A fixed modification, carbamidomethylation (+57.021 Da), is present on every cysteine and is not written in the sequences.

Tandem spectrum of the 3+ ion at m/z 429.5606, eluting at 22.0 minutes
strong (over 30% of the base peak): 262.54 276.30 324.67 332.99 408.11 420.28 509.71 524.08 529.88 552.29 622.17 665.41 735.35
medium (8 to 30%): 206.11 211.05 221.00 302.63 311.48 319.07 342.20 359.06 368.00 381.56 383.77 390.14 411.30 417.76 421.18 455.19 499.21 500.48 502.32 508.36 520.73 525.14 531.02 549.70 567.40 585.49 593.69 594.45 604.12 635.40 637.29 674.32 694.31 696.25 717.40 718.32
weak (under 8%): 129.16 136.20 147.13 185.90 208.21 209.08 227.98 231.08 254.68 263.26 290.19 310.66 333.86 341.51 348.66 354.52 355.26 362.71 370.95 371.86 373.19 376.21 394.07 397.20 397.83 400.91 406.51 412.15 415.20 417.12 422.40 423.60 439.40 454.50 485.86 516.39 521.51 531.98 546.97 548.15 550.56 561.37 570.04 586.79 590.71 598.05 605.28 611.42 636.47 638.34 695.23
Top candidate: ARNPILNSMDR (near certain)
Chemical formula: C52H91N19O17S
Precursor error: +3.0 ppm
Bonds covered: 6 of 10
Source protein: Peptidase M16 domain protein (Amuc_0576, B2UPD6)
Protein positions: 839-849
Species: Akkermansia muciniphila
Assignments: 290.19 y2, 332.99 b6^2+, 342.20 b3, 390.14 b7^2+, 421.18 y3, 499.21 b9^2+, 508.36 y4, 552.29 b5, 622.17 y5, 665.41 b6, 735.35 y6

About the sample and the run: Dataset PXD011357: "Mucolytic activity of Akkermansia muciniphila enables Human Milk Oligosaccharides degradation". The sample comes from Akkermansia muciniphila ATCC BAA-835. The sample: strain: Muc T (ATCC BAA-835); material: cells; genotype: wild type; medium: basal medium with 0.5% purified mucin; time: 15 h. enzyme=trypsin. These are CID spectra acquired on LTQ Orbitrap. Low-resolution MS/MS; allow 0.5 m/z on fragment masses.